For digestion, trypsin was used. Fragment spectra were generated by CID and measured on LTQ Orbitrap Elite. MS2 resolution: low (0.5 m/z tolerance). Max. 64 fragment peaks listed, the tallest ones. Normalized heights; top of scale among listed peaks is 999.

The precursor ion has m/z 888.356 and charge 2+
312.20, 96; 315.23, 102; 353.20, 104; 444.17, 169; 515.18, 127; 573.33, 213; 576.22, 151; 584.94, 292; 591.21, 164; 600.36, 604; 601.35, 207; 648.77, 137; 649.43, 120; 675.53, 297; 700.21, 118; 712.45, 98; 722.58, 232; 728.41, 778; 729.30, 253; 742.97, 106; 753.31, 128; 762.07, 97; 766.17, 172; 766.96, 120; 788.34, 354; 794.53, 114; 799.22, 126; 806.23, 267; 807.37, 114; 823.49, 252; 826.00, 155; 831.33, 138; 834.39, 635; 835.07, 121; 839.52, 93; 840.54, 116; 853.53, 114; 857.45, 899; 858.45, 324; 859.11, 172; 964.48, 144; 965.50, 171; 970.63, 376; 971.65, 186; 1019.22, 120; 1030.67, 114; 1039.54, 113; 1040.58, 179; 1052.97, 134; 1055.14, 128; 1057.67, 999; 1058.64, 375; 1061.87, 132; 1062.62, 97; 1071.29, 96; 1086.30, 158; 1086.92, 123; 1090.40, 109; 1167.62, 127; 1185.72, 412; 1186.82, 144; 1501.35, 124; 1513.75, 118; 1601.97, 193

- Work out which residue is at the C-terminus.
  R = arginine.

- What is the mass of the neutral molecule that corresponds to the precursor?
  Neutral mass = 2 × (m/z − 1.00728) = 1774.697 Da.

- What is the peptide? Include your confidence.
  [Formyl]-C[Carbamidomethyl]SGEEQSLEQC[Carbamidomethyl]QHR [very likely]

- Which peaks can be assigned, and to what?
  312.20 is y2+; 315.23 is b3-H2O+; 444.17 is b4-H2O+; 573.33 is b5-H2O+; 591.21 is b5+; 600.36 is y4+; 601.35 is y4+ 13C; 722.58 is y11++; 728.41 is y5+; 729.30 is y5+ 13C; 788.34 is b7-H2O+; 794.53 is y13++; 806.23 is b7+; 807.37 is b7+ 13C; 839.52 is y6-H2O+; 840.54 is y6-NH3+; 857.45 is y6+; 858.45 is y6+ 13C; 970.63 is y7+; 971.65 is y7+ 13C; 1039.54 is y8-H2O+; 1040.58 is y8-NH3+; 1057.67 is y8+; 1058.64 is y8+ 13C; 1167.62 is y9-H2O+; 1185.72 is y9+; 1186.82 is y9+ 13C

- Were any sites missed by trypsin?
  There are none.